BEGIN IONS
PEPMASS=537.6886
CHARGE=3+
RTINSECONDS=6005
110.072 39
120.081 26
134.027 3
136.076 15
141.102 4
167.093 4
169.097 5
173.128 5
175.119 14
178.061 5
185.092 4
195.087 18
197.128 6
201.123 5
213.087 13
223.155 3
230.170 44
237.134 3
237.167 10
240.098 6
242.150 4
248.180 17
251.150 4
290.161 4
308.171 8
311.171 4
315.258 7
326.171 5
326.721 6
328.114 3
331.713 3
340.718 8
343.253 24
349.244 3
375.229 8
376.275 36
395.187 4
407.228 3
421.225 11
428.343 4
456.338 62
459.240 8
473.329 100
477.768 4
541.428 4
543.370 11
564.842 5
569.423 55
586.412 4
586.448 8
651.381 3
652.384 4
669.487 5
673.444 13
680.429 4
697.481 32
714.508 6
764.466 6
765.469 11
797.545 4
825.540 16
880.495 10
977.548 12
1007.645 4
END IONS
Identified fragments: 173.128 internal IS-CO, 201.123 internal IS, 230.170 cleaved tag, 237.167 y2(2+), 242.150 internal LQ, 315.258 a1, 343.253 b1, 376.275 y1, 428.343 a2, 456.338 b2, 473.329 y2, 541.428 a3, 569.423 b3, 586.412 y3, 669.487 a4, 673.444 y4, 697.481 b4, 797.545 a5, 825.540 b5, 1007.645 b7-H2O
Proposed peptides:
* (tmt)-LLLQQISLPK(tmt) (99%)
Modifications: a TMT 6/10/11-plex tag on the N-terminus and a TMT 6/10/11-plex tag on K10; Monoisotopic mass: 1610.0537 Da; Precursor mass error: -6.0 ppm; Intensity explained: 55%; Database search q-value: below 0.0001; Source protein: Alpha-2-macroglobulin (A2M, F6RI47); Protein positions: 1300-1309; Taxon: Equus caballus; Order not shown by the fragments: none

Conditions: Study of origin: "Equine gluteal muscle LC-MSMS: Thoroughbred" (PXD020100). The sample derives from Equus caballus. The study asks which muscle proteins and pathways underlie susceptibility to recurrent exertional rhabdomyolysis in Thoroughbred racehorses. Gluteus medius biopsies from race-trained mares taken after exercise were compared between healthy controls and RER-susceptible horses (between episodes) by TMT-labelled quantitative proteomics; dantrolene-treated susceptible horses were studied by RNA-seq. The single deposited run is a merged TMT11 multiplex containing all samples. Sample conditions: strain: Thoroughbred; material: gluteus medius muscle; mixed groups: 5 RER-susceptible and 5 control horses in one TMT11 multiplex. For digestion, trypsin was used. Note that the instrument was Q Exactive HF.